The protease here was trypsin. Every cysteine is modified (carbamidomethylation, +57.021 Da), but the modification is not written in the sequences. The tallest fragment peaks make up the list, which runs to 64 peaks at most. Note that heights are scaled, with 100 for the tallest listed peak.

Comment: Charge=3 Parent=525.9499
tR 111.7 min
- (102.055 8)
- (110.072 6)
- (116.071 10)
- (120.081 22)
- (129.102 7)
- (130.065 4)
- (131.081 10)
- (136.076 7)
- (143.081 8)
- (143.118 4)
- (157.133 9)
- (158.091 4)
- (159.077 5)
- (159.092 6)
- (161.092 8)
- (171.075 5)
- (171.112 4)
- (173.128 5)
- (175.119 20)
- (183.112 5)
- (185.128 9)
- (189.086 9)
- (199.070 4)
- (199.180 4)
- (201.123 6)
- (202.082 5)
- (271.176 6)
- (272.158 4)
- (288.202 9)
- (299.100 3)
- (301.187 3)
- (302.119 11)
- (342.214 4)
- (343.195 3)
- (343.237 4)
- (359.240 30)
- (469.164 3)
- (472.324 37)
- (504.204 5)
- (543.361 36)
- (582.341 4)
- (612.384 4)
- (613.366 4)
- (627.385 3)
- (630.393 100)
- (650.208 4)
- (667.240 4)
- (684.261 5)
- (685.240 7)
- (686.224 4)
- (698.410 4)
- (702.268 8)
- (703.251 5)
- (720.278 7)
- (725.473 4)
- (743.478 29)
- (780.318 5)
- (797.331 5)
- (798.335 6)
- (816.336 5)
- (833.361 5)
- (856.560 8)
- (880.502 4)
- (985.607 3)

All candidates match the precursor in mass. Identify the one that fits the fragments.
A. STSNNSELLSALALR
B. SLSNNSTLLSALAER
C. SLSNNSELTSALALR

(A)

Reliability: confident
Fragment assignments: 102.06 imm E, 131.08 int(SA-CO), 157.13 int(AL-CO), 158.09 y1-NH3, 159.08 int(SA), 161.09 a2, 171.08 b2-H2O, 173.13 int(LS-CO), 175.12 y1, 183.11 int(LS-H2O), 185.13 int(AL), 189.09 b2, 201.12 int(LS), 202.08 int(SN), 271.18 y2-NH3, 272.16 int(LSA), 288.20 y2, 342.21 y3-NH3, 343.20 int(SALA), 359.24 y3, 472.32 y4, 504.20 b5, 543.36 y5, 612.38 y6-H2O, 613.37 y6-NH3, 630.39 y6, 702.27 b7-H2O, 703.25 b7-NH3, 720.28 b7, 725.47 y7-H2O, 743.48 y7, 816.34 b8-NH3, 833.36 b8, 856.56 y8, 985.61 y9